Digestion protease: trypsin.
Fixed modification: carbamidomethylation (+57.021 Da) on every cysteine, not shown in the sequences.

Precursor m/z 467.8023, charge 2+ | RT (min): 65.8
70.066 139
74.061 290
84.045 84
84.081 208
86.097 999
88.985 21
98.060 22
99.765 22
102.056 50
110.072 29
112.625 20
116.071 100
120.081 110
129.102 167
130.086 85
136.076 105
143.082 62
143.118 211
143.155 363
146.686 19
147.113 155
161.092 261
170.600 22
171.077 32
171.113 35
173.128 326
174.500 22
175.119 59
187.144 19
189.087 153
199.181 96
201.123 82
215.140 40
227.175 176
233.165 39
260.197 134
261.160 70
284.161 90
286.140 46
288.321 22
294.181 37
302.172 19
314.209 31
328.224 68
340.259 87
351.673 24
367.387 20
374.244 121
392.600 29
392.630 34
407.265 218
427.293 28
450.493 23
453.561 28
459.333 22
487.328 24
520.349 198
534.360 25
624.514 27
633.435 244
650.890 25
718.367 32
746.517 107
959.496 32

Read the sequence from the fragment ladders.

The precursor, m/z 467.8023 with charge state 2+, has neutral mass 933.590 Da.

Series: y; read from: C-terminus; start: water plus a proton (19.018):
y1 147.113: +128.095 = K
y2 260.197: +113.084 = L/I
y3 407.265: +147.068 = F
y4 520.349: +113.084 = L/I
y5 633.435: +113.086 = L/I
y6 746.517: +113.082 = L/I
Mass difference, last y ion to MH+: 188.08 = a gap consistent with G + M, or S + T

b ions in order from the N-terminus, measured from a proton (1.007):
b2 189.087: +188.080 = a gap consistent with G + M, or S + T
b3 302.172: +113.085 = L/I

Result: (188.080 Da)LLLFLK, incomplete where a mass is shown. Mass does not tell L from I, so L stands for either.

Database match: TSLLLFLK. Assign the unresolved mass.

188.080 = TS (calculated 188.080)
The peptide's calculated mass is 933.590 Da.

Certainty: 0.99
Fragment assignments:
74.061: a1+
84.081: imm K-NH3
86.097: imm L/I
120.081: imm F
129.102: y1-H2O+
130.086: y1-NH3+
147.113: y1+
161.092: a2+
171.077: b2-H2O+
173.128: int(SL-CO)
189.087: b2+
199.181: int(LL-CO)
201.123: int(SL)
227.175: int(LL)
233.165: int(LF-CO)
260.197: y2+
261.160: int(LF)
284.161: b3-H2O+
302.172: b3+
314.209: int(SLL)
340.259: int(LLL)
374.244: int(LLF)
407.265: y3+
427.293: int(SLLL)
487.328: int(LLLF)
520.349: y4+
633.435: y5+
746.517: y6+